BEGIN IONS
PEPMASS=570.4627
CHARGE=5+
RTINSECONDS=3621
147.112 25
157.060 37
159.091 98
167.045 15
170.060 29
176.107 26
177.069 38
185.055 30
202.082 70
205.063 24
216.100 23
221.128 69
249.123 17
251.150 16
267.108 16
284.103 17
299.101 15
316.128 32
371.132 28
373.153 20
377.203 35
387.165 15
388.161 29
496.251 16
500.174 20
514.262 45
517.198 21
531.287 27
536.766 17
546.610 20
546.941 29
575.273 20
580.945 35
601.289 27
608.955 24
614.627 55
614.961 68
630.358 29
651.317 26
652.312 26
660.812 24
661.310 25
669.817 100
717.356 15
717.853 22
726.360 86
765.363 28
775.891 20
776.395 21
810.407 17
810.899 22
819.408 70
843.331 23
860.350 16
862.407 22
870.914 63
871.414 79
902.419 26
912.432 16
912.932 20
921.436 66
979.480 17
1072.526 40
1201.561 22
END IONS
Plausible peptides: {"SNWEAGNTFTCSVLHEGLHNHHTEK": "99%"}
Chemical formula: C122H178N38O40S; Precursor error: -0.4 ppm; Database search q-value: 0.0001; Measured neutral mass: 2847.277 Da
Matched peaks: 147.112 [y1], 377.203 [y3], 514.262 [y4], 651.317 [y5], 765.363 [y6], 902.419 [y7], 1072.526 [y9], 536.766 [y9^2], 1201.561 [y10], 601.289 [y10^2], 669.817 [y11^2], 726.360 [y12^2], 775.891 [y13^2], 819.408 [y14^2], 546.610 [y14^3], 870.914 [y15^2], 580.945 [y15^3], 921.436 [y16^2], 614.627 [y16^3], 202.082 [b2], 388.161 [b3], 517.198 [b4], 860.350 [b8], 496.251 [y4-H2O], 249.123 [y4-NH3^2], 660.812 [y11-H2O^2], 661.310 [y11-NH3^2], 717.356 [y12-H2O^2], 717.853 [y12-NH3^2], 810.407 [y14-H2O^2], 810.899 [y14-NH3^2], 862.407 [y15-NH3^2], 912.432 [y16-H2O^2], 912.932 [y16-NH3^2], 185.055 [b2-NH3], 371.132 [b3-NH3], 500.174 [b4-NH3], 843.331 [b8-NH3], 177.069 [internal TC-CO], 205.063 [internal TC], 251.150 [internal LH], 267.108 [internal HE], 316.128 [internal WE], 387.165 [internal WEA], 159.091 [immonium W], 546.941 [y14^3 13C], 614.961 [y16^3 13C], 776.395 [y13^2 13C], 871.414 [y15^2 13C]

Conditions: Species of origin: Rattus norvegicus. Anti-FLAG bead pull-down of SNAP/FLAG-hGLP-1R from INS-1 832/3 lysates; on-bead trypsin digestion in 1 M urea, C18 desalting; nano-LC on 75 cm C18 column, 90 min gradient; Q Exactive positive-mode DDA top-12 HCD. Conditions of this sample: material: beta cell line (insulinoma cells); extract: anti-FLAG co-immunoprecipitate, on-bead tryptic digest. enzyme=trypsin. Note that the data were acquired on Q Exactive with HCD fragmentation.